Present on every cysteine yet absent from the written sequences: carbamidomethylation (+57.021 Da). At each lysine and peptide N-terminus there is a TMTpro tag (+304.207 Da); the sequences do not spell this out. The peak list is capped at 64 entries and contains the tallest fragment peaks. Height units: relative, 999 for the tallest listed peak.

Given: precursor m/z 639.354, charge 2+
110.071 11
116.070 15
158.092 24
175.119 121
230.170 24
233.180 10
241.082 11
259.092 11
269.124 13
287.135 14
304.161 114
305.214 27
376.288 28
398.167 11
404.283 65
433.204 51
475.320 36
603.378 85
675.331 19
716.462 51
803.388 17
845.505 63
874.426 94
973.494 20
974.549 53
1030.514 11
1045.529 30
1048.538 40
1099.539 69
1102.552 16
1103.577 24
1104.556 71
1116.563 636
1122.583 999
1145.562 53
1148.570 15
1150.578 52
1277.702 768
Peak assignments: 175.119 = y1 +R; 304.161 = y2 +E; 433.204 = y3 +E; 675.331 = y5 +LE; 803.388 = y6 +Q; 874.426 = y7 +A; 404.283 = b1 +V; 475.320 = b2 +A; 603.378 = b3 +Q; 716.462 = b4 +L; 845.505 = b5 +E; 974.549 = b6 +E; 158.092 = y1-NH3; 287.135 = y2-NH3; 376.288 = a1; 1277.702 = parent; 305.214 = intact tag
ID: VAQLEEER
Estimated confidence: 99%
Elemental formula: C48[13C]7H93N13[15N]2O19 | Calculated monoisotopic mass: 1276.6948 Da | Stretches of unproven order: none

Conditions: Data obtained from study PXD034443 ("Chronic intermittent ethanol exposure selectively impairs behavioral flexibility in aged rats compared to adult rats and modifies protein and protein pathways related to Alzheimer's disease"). Biological source: Rattus norvegicus. The sample: material: hippocampus; time: young adult (8 weeks old at start); tmt mix: ethanol gavage and water gavage rats; fraction: 12. Proteins were cut into peptides with trypsin. Tandem mass spectra were obtained on Q Exactive HF.